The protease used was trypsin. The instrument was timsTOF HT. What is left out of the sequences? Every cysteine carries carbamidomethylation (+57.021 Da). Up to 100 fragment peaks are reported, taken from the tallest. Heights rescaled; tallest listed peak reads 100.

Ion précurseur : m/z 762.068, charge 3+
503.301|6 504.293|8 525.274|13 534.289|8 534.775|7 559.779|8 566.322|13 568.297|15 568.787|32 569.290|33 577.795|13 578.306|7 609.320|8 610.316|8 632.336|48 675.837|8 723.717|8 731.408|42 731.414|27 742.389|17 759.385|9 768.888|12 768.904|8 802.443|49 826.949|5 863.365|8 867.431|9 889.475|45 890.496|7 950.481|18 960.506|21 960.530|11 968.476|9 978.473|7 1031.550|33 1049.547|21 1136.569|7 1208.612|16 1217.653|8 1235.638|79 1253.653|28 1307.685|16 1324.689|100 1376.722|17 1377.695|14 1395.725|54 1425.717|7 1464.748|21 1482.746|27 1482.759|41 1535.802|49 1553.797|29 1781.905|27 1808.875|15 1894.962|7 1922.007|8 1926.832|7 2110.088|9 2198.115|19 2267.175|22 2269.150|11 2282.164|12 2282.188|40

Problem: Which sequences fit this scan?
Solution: REPSVSGPGTVSVAASAVELNTR, 99%

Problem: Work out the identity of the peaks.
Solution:
  503.301 y4
  525.274 b11-H2O++
  568.787 b12-H2O++
  569.290 b12-H2O++ M+1
  577.795 b12++
  632.336 y5
  731.408 y6
  768.888 b17-NH3++
  802.443 y7
  867.431 b9
  889.475 y8
  950.481 b10-H2O
  960.506 y9
  968.476 b10
  1031.550 y10
  1049.547 b11-H2O
  1136.569 b12-H2O
  1217.653 y12
  1235.638 b13-H2O
  1253.653 b13
  1324.689 b14
  1395.725 b15
  1464.748 b16-H2O
  1482.759 b16
  1535.802 b17-H2O
  1553.797 b17
  1781.905 b19
  2110.088 b22

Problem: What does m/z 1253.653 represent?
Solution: The ion b13 gives the peak at m/z 1253.653; it corresponds to the first 13 residues (REPSVSGPGTVSV), charge 1+.

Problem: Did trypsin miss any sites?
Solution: 1, namely after R1.

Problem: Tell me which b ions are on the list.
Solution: b9, b10, b12, b13, b14, b15, b16, b17, b19 and b22.